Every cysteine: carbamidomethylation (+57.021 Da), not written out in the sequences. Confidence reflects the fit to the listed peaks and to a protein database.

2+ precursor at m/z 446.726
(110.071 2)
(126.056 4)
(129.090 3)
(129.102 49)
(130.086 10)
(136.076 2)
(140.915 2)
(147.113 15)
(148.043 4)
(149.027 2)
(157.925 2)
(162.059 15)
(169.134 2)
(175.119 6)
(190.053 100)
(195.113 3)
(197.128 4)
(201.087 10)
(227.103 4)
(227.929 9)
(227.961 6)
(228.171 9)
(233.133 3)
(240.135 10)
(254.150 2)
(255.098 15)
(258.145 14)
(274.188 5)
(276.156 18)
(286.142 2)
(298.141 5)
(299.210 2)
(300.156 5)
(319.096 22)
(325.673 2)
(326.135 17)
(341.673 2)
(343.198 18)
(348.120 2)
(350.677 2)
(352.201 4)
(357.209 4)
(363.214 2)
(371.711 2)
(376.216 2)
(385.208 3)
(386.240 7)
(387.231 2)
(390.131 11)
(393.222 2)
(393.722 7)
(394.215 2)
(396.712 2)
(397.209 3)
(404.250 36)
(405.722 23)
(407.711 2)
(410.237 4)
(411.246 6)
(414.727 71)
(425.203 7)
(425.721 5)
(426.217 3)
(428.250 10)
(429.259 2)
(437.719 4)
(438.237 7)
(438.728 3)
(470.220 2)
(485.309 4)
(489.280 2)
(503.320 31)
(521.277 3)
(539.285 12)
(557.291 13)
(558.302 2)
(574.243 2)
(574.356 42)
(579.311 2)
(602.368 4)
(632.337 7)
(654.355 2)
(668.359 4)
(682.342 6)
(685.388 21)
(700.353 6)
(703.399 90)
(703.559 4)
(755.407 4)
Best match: [+42.0106]-M[+15.9949]EAVKEK [99%]
Chemical formula: C37H65N9O14S
Matched intensity: 73%
Backbone bonds with an ion: 6 of 6
Stretches of unproven order: none
Peaks accounted for:
129.102 → y1-H2O
130.086 → y1-NH3
147.113 → y1
162.059 → a1
190.053 → b1
201.087 → EA internal
228.171 → VK internal
255.098 → b2-CH4SO
258.145 → y2-H2O
276.156 → y2
299.210 → AVK internal
300.156 → EAV internal
319.096 → b2
326.135 → b3-CH4SO
343.198 → y6-H2O^2
352.201 → y6^2
386.240 → y3-H2O
390.131 → b3
404.250 → y3
414.727 → precursor-CH4SO^2
425.203 → b4-CH4SO
428.250 → EAVK internal
437.719 → precursor-H2O^2
485.309 → y4-H2O
503.320 → y4
574.356 → y5
682.342 → b6-CH4SO
685.388 → y6-H2O
703.399 → y6

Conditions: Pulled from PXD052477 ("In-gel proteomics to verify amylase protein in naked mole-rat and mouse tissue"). The study's record names Mus musculus and Heterocephalus glaber. The study asks how naked mole-rat hearts handle glycogen under anoxia and whether amylase protein is present in naked mole-rat and mouse organs. Heart, liver and brain homogenates from both species were separated by SDS-PAGE, and bands in the expected amylase size ranges were excised and analysed by proteomics to verify amylase. Sample details: extract: in-gel tryptic digest. enzyme=trypsin. Data were collected with HCD fragmentation on Orbitrap Exploris 480.